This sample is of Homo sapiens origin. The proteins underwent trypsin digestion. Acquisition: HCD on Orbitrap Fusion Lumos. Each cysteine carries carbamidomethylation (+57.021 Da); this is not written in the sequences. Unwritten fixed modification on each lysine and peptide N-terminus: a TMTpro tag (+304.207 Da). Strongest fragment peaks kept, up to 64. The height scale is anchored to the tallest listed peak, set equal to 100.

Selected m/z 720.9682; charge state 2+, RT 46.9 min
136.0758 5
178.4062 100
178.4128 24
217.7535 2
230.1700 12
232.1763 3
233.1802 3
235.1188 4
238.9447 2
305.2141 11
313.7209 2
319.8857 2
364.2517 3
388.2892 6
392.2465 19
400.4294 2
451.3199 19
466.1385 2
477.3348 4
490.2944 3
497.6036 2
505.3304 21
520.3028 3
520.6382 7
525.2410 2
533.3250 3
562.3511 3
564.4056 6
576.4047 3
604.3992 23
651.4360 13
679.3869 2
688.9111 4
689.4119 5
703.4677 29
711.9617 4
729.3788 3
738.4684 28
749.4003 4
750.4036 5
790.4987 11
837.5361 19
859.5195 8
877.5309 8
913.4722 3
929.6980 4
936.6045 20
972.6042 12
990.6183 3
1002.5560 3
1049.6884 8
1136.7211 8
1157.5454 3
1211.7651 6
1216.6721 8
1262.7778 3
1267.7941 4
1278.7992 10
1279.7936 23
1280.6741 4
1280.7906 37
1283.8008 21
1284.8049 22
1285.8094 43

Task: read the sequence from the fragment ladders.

The neutral mass of the precursor (m/z 720.9682, 2+) is 1439.922 Da.

From the C-terminus, the y series, with water plus one proton (19.018) as its origin:
y1 451.3199: +432.3021 = K(+304.21)
y2 564.4056: +113.0857 = L/I
y3 651.4360: +87.0304 = S
y4 738.4684: +87.0324 = S
y5 837.5361: +99.0677 = V
y6 936.6045: +99.0684 = V
y7 1049.6884: +113.0839 = L/I
Spacing between the final y ion and MH+: 391.24 = S with the terminal +304.21

With a proton (1.007) as the starting point, the b ladder from the N-terminus reads:
b1 392.2465: +391.2392 = S with the terminal +304.21
b2 505.3304: +113.0839 = L/I
b3 604.3992: +99.0688 = V
b4 703.4677: +99.0685 = V
b5 790.4987: +87.0310 = S
b6 877.5309: +87.0322 = S
b7 990.6183: +113.0874 = L/I
Last b ion to MH+ minus water: 432.30 = K(+304.21)

matched_peptide = SIVVSSLK; calculated_mass = 1439.921 Da. These steps cannot tell L from I.

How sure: very strong
Peak annotations:
m/z 305.2141: whole tag
m/z 364.2517: a1+
m/z 392.2465: b1+
m/z 451.3199: y1+
m/z 477.3348: a2+
m/z 505.3304: b2+
m/z 564.4056: y2+
m/z 576.4047: a3+
m/z 604.3992: b3+
m/z 651.4360: y3+
m/z 703.4677: b4+
m/z 711.9617: precursor-H2O++
m/z 738.4684: y4+
m/z 790.4987: b5+
m/z 837.5361: y5+
m/z 859.5195: b6-H2O+
m/z 877.5309: b6+
m/z 936.6045: y6+
m/z 972.6042: b7-H2O+
m/z 990.6183: b7+
m/z 1049.6884: y7+